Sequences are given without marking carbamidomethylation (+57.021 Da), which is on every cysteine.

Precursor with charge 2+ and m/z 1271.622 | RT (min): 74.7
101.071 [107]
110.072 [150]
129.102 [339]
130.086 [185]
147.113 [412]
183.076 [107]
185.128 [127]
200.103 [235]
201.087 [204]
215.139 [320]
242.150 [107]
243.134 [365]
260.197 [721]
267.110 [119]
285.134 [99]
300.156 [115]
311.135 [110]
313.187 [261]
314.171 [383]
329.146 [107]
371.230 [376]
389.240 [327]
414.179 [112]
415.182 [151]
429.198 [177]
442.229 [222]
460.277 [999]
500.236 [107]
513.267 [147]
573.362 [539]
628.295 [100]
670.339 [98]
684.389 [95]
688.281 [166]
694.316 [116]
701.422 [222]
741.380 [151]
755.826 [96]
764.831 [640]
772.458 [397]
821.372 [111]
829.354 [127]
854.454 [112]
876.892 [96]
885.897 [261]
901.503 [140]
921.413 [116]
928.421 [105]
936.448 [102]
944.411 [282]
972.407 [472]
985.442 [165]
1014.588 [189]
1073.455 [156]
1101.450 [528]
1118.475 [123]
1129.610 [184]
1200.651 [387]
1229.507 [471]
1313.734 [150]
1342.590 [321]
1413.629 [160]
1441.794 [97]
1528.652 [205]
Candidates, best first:
#1 LEGDASDFHEQIADLQ[Deamidated]AQIAELK: high
Protein: Myosin-11 (MYH11, P35749); Order not shown by the fragments: L1-E2, A5-D7
Fragment assignments: y4 460.277, y2 260.197, b14^2 764.831, y5 573.362, b10 1101.450, b9 972.407, b11 1229.507, y1 147.113, y7 772.458, y11 1200.651, internal LQ[Deamidated]A 314.171, y3-18 371.230, b2 243.134, y1-18 129.102, y3 389.240, b12 1342.590, a2 215.139, a9 944.411, b16^2 885.897, internal QIA 313.187, internal AQ 200.103, y6 701.422, internal EQIA 442.229, b14 1528.652, internal Q[Deamidated]A 201.087, y9 1014.588, y1-17 130.086, y10 1129.610, internal ADLQ[Deamidated] 429.198, b7 688.281, b18^2 985.442, b13 1413.629, a10 1073.455, b4 415.182, y12 1313.734, imm. H 110.072, y8 901.503, internal IA 185.128, internal HE 267.110, b17^2 921.413, b3 300.156, y15^2 854.454, internal FHE 414.179, b15^2 821.372, imm. Q 101.071, internal Q[Deamidated]AQ 329.146, internal QI 242.150, internal FH 285.134, y13 1441.794, b14-18^2 755.826, b16-18^2 876.892, y6-17 684.389

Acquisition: organism=Homo sapiens. Proteins were cut into peptides with trypsin. For these spectra the fragmentation method was HCD.